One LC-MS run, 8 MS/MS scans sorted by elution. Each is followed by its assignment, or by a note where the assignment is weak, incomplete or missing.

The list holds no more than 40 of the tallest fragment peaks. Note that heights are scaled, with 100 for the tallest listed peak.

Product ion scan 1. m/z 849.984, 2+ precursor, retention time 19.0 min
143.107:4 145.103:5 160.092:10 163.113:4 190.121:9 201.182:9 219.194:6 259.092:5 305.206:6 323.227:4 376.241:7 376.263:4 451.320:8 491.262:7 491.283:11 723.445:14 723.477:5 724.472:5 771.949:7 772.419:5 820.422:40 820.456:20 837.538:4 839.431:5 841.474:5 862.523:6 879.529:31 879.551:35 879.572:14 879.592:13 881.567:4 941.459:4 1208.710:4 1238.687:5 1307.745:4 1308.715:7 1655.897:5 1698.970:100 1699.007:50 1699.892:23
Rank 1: (+304.21)-ADTLDPALLRPGR 0.60; anything else 0.40
Annotation:
prec: 1698.970
b5: 820.422
y8: 879.551
b2: 491.283
y8-NH3: 862.523
prec-NH3++: 841.474
y11: 1208.710

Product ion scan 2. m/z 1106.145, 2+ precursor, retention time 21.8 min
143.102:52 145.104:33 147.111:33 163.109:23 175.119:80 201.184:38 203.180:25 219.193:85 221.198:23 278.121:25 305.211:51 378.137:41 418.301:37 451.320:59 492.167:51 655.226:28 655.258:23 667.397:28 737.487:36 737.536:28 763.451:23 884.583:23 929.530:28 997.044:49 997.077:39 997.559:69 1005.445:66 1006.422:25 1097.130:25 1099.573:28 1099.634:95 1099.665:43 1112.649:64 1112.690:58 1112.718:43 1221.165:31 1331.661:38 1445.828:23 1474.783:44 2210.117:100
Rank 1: (+304.21)-K(+304.21)FLDGIYVSEK(+304.21) 0.98
Annotation:
y7: 1099.634
y1: 451.320
b4: 1112.690
y5: 929.530
y3: 667.397
b2: 884.583

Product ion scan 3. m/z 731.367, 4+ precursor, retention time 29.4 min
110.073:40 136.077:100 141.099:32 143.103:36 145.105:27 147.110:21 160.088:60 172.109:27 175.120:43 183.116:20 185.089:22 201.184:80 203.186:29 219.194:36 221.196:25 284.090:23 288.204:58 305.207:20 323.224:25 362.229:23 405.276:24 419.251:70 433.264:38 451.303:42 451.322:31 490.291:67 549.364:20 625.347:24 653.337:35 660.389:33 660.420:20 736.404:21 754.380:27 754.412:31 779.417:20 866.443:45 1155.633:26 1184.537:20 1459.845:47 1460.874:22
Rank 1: (+304.21)-GAGYTFGQDISEQFNHTNSLK(+304.21) 0.90
Annotation:
imm. Y: 136.077
b3: 490.291
imm. H: 110.073
b2: 433.264
b5: 754.412
y1: 451.322
a2: 405.276
b1: 362.229
b5-H2O: 736.404
b9-NH3: 1184.537

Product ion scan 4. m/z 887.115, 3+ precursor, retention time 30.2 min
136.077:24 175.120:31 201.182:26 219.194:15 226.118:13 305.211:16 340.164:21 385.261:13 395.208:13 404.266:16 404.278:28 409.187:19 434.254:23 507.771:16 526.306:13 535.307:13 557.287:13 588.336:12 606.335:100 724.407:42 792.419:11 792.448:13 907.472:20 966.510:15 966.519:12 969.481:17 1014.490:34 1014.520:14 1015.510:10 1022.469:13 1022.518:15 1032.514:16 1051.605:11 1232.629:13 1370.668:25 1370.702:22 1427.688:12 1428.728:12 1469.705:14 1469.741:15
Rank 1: (+304.21)-YRVENLYEGPLDDPYATAIR 0.60; anything else 0.40
Annotation:
y1: 175.120
imm. Y: 136.077
intact tag: 305.211
b5: 966.519
b9: 1428.728

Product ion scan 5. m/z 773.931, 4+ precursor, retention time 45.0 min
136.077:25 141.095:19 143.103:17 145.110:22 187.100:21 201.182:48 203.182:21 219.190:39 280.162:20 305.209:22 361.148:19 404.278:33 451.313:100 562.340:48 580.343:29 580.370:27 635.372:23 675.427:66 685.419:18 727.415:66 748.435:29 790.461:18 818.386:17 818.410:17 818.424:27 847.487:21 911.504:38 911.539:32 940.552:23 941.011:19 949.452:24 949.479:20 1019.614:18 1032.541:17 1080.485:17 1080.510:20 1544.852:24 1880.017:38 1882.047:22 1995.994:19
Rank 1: (+304.21)-VGSSLVEEDK(+304.21)LDLATSLFEK(+304.21) 0.90
Annotation:
y1: 451.313
y3: 727.415
y2-H2O: 562.340
b1: 404.278
b5: 748.435
y2: 580.370
b4: 635.372
intact tag: 305.209
b12++: 941.011

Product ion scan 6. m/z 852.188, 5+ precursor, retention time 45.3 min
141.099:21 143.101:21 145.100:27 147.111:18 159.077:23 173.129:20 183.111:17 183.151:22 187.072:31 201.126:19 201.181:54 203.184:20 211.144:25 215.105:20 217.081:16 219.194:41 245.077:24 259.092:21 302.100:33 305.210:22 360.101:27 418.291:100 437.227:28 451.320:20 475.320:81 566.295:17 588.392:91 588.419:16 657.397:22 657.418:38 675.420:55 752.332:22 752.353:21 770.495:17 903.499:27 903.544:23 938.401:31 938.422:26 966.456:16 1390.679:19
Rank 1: (+304.21)-LGLSIDEDAGDVDADMPPLEEADADAEGSK(+304.21)MEEVD 0.60; anything else 0.40
Annotation:
b1: 418.291
b3: 588.392
b2: 475.320
b4: 675.420
b4-H2O: 657.418
internal DED: 360.101
b6: 903.544
intact tag: 305.210
y2-H2O: 215.105
b11: 1390.679
b5-H2O: 770.495

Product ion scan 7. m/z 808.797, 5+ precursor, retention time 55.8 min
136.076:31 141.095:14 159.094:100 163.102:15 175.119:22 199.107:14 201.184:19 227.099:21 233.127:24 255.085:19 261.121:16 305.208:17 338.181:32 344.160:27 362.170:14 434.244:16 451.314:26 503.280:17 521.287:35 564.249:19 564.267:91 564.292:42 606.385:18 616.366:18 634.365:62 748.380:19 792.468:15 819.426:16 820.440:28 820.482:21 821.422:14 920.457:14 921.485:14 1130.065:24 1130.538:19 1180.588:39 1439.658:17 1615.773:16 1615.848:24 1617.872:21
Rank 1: (+304.21)-ESLWPELDQLLRDEDDVNTVSTPYTAAIPEYR 0.90
Annotation:
imm. W: 159.094
y4: 564.267
b3: 634.365
y10: 1180.588
b2: 521.287
y2: 338.181
imm. Y: 136.076
b4: 820.440
internal PY-CO: 233.127
b16++: 1130.065
y1: 175.119
internal PE: 227.099
y6: 748.380
a3: 606.385
b3-H2O: 616.366
intact tag: 305.208
b2-H2O: 503.280
internal PY: 261.121
b1: 434.244
y7: 819.426
y8: 920.457
internal TP: 199.107
internal TPY: 362.170

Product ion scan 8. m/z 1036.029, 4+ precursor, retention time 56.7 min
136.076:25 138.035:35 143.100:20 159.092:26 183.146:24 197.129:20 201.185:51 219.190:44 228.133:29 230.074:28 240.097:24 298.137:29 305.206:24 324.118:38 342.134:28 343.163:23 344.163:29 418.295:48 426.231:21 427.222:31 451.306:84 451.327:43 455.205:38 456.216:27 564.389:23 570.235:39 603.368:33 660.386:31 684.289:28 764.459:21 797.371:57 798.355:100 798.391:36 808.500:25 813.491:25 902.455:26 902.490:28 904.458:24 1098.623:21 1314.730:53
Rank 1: (+304.21)-IAGGPLGEVTDPLYPGGSFDTLGLADDPEAFAELK(+304.21) 0.35; anything else 0.65
Annotation:
b11: 1314.730
b1: 418.295
y1: 451.327
b4: 603.368
imm. Y: 136.076

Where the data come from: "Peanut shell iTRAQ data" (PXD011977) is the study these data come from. The sample material stems from Arachis hypogaea. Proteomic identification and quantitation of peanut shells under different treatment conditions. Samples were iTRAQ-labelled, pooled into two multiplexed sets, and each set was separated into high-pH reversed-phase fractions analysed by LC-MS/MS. Sample details: run type: fraction series; material: shell; extract: high-pH reversed-phase peptide fraction; itraq channels: mixed treatment conditions. Digestion: trypsin. Data were collected on TripleTOF 5600.